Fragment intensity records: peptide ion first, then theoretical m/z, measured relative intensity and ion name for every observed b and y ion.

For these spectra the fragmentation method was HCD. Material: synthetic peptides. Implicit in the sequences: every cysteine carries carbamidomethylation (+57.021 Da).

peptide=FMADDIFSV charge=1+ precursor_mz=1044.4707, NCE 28
205.118: 50 y_2;
279.116: 440 b_2;
350.153: 180 b_3;
352.187: 90 y_3;
465.180: 340 b_4;
580.207: 1000 b_5;
693.291: 510 b_6;
840.360: 140 b_7;
927.392: 70 b_8

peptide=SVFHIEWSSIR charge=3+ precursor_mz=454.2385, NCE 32
175.119: 207 y_1;
187.108: 219 b_2;
288.203: 98 y_2;
375.235: 378 y_3;
462.267: 720 y_4;
471.235: 195 b_4;
514.270: 573 y_8++;
584.319: 122 b_5;
587.804: 317 y_9++;
637.338: 24 y_10++;
648.346: 549 y_5;
713.362: 195 b_6;
777.389: 659 y_6;
890.473: 1000 y_7;
899.441: 12 b_7;
1027.532: 37 y_8

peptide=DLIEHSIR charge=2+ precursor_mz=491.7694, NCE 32
175.119: 167 y_1;
229.118: 544 b_2;
256.651: 233 y_4++;
288.203: 56 y_2;
321.172: 122 y_5++;
342.202: 111 b_3;
375.235: 289 y_3;
377.714: 478 y_6++;
434.256: 144 y_7++;
471.245: 22 b_4;
512.294: 711 y_4;
608.304: 22 b_5;
641.337: 1000 y_5;
695.336: 11 b_6;
754.421: 556 y_6

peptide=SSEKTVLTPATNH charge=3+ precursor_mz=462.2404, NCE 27
156.077: 130 y_1;
175.071: 40 b_2;
270.132: 1000 y_5++;
320.656: 160 y_6++;
371.167: 140 y_3;
423.732: 80 b_8++;
432.209: 40 b_4;
442.204: 220 y_4;
533.257: 50 b_5;
539.257: 960 y_5;
632.325: 220 b_6;
640.305: 120 y_6;
745.409: 350 b_7;
846.457: 100 b_8

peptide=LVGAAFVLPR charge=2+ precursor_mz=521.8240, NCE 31
175.119: 70 y_1;
213.160: 320 b_2;
270.181: 100 b_3;
272.172: 50 y_2;
341.218: 30 b_4;
385.256: 80 y_3;
412.255: 20 b_5;
484.324: 100 y_4;
559.324: 20 b_6;
631.393: 180 y_5;
702.430: 180 y_6;
773.467: 50 y_7;
830.488: 1000 y_8;
929.557: 90 y_9

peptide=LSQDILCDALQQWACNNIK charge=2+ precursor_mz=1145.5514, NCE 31
147.113: 90 y_1;
201.123: 110 b_2;
260.197: 90 y_2;
329.182: 90 b_3;
374.240: 130 y_3;
444.209: 1000 b_4;
488.283: 220 y_4;
557.293: 500 b_5;
648.313: 530 y_5;
670.377: 150 b_6;
719.350: 730 y_6;
830.408: 40 b_7;
905.430: 580 y_7;
945.435: 60 b_8;
1016.472: 370 b_9;
1033.488: 340 y_8;
1129.556: 80 b_10;
1161.547: 340 y_9;
1257.614: 70 b_11;
1274.631: 260 y_10;
1345.668: 220 y_11;
1385.673: 40 b_12;
1460.695: 240 y_12;
1571.752: 30 b_13;
1620.726: 380 y_13;
1733.810: 260 y_14;
1846.894: 30 y_15;
1961.921: 20 y_16

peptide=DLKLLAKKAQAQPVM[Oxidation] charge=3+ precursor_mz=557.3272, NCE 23
166.053: 730 y_1;
265.122: 30 y_2;
357.213: 10 b_3;
362.174: 220 y_3;
455.808: 10 b_8++;
470.297: 30 b_4;
555.356: 30 b_10++;
583.381: 30 b_5;
590.874: 30 b_11++;
654.419: 20 b_6;
654.904: 370 b_12++;
657.384: 30 y_12++;
703.430: 40 b_13++;
721.432: 30 y_13++;
752.964: 1000 b_14++

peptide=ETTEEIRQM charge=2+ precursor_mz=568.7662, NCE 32
150.058: 100 y_1;
231.098: 340 b_2;
278.117: 170 y_2;
332.145: 10 b_3;
403.197: 20 y_6++;
434.218: 670 y_3;
453.721: 20 y_7++;
461.188: 20 b_4;
547.302: 830 y_4;
590.230: 20 b_5;
676.345: 1000 y_5;
805.387: 660 y_6;
859.416: 40 b_7;
906.435: 750 y_7;
987.474: 10 b_8;
1007.483: 60 y_8

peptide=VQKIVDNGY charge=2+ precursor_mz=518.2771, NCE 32
182.081: 1000 y_1;
228.134: 510 b_2;
239.103: 470 y_2;
342.208: 20 b_6++;
353.146: 70 y_3;
356.229: 130 b_3;
427.740: 20 b_8++;
468.173: 30 y_4;
468.743: 10 y_8++;
469.313: 340 b_4;
568.382: 130 b_5;
680.325: 30 y_6;
683.409: 150 b_6;
797.452: 20 b_7;
808.420: 370 y_7;
854.473: 60 b_8;
936.479: 100 y_8

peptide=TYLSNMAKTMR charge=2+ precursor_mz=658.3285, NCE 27
175.119: 160 y_1;
265.118: 1000 b_2;
306.159: 30 y_2;
378.202: 170 b_3;
407.207: 200 y_3;
465.234: 70 b_4;
469.731: 320 y_8++;
526.273: 900 y_9++;
535.302: 120 y_4;
606.339: 310 y_5;
607.805: 260 y_10++;
710.318: 50 b_6;
737.380: 190 y_6;
851.423: 270 y_7;
938.455: 940 y_8;
1051.539: 680 y_9